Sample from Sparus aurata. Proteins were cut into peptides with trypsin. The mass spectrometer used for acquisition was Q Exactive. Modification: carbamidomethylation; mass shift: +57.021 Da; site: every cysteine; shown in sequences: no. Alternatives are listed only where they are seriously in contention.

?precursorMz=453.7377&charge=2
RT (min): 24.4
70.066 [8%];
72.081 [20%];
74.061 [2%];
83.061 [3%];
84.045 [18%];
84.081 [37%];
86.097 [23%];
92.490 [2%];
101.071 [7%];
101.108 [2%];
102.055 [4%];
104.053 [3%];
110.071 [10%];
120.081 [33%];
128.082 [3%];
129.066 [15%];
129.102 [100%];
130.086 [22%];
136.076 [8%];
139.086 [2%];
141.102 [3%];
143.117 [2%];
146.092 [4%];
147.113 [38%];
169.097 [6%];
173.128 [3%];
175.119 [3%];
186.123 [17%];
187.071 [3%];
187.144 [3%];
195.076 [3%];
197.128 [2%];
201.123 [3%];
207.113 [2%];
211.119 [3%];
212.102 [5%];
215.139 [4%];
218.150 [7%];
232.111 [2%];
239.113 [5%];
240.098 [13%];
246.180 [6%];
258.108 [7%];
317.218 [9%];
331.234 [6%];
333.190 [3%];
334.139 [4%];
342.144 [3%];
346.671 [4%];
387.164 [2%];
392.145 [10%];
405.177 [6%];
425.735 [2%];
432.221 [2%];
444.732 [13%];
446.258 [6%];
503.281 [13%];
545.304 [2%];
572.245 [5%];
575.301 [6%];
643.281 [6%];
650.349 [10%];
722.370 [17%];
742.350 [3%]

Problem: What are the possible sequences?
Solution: {"QQFGEAVK": "very strong, 99%"}

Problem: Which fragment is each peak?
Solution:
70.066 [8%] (none);
72.081 [20%] (immonium V);
74.061 [2%] (none);
83.061 [3%] (none);
84.045 [18%] (immonium E-H2O);
84.081 [37%] (immonium K-NH3);
86.097 [23%] (none);
92.490 [2%] (none);
101.071 [7%] (a1);
101.108 [2%] (immonium K);
102.055 [4%] (immonium E);
104.053 [3%] (none);
110.071 [10%] (none);
120.081 [33%] (immonium F);
128.082 [3%] (none);
129.066 [15%] (none);
129.102 [100%] (y1-H2O);
130.086 [22%] (y1-NH3);
136.076 [8%] (none);
139.086 [2%] (none);
141.102 [3%] (none);
143.117 [2%] (none);
146.092 [4%] (none);
147.113 [38%] (y1);
169.097 [6%] (none);
173.128 [3%] (none);
175.119 [3%] (none);
186.123 [17%] (none);
187.071 [3%] (none);
187.144 [3%] (none);
195.076 [3%] (none);
197.128 [2%] (none);
201.123 [3%] (none);
207.113 [2%] (none);
211.119 [3%] (none);
212.102 [5%] (none);
215.139 [4%] (none);
218.150 [7%] (none);
232.111 [2%] (none);
239.113 [5%] (b2-H2O);
240.098 [13%] (b2-NH3);
246.180 [6%] (y2);
258.108 [7%] (internal-GEA);
317.218 [9%] (y3);
331.234 [6%] (none);
333.190 [3%] (none);
334.139 [4%] (internal-FGE);
342.144 [3%] (none);
346.671 [4%] (none);
387.164 [2%] (b3-NH3);
392.145 [10%] (none);
405.177 [6%] (internal-FGEA);
425.735 [2%] (none);
432.221 [2%] (none);
444.732 [13%] (prec-H2O^2+);
446.258 [6%] (y4);
503.281 [13%] (y5);
545.304 [2%] (none);
572.245 [5%] (b5-H2O);
575.301 [6%] (none);
643.281 [6%] (b6-H2O);
650.349 [10%] (y6);
722.370 [17%] (none);
742.350 [3%] (b7-H2O)

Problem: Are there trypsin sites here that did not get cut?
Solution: No.

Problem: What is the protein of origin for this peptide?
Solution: Cathepsin D (O57477), residues 165 to 172 (shared; other genes: 1).